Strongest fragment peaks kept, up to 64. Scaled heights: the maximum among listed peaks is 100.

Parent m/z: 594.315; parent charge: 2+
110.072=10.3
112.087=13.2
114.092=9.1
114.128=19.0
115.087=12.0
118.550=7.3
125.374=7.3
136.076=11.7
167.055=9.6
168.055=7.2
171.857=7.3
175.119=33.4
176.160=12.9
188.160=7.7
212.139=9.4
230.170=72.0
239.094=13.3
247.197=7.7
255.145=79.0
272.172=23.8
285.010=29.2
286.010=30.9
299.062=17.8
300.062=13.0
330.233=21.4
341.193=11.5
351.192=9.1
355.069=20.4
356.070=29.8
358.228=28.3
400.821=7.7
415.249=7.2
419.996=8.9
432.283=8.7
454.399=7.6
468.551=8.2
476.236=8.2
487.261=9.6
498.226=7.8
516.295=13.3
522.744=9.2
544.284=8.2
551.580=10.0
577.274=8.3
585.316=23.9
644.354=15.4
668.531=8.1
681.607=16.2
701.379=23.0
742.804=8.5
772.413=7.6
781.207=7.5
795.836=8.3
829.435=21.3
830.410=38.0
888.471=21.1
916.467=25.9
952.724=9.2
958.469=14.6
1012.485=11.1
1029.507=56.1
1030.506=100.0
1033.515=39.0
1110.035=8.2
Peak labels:
175.12	y1
272.17	y2
487.26	y5
544.28	y6
830.41	y9
358.23	b1
415.25	b2
516.30	b3
644.35	b4
701.38	b5
772.41	b6
829.44	b7
916.47	b8
255.15	y2-NH3
341.19	y3-H2O
330.23	a1
888.47	a8
585.32	prec-H2O(2+)
112.09	immonium R-NH3
230.17	intact tag
Leading candidate: [TMT6plex]-QGTQGAGSPR (confidence 0.99)
Modified residues: a TMT 6/10/11-plex tag on the N-terminus
Formula: C45[13C]4H83N16[15N]O17
Explained intensity: 42%
Bonds covered: 9 of 9
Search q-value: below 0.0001
Protein's organism: Equus caballus
Precursor neutral mass: 1186.615 Da

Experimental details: Sample source (organism): Equus caballus. The sample: strain: Warmblood; material: gluteus medius muscle; mixed groups: myofibrillar myopathy and control horses in one TMT10 set; extract: RIPA buffer protein extract, tryptic peptides. Proteins were proteolysed with trypsin. MS/MS acquired on Q Exactive HF.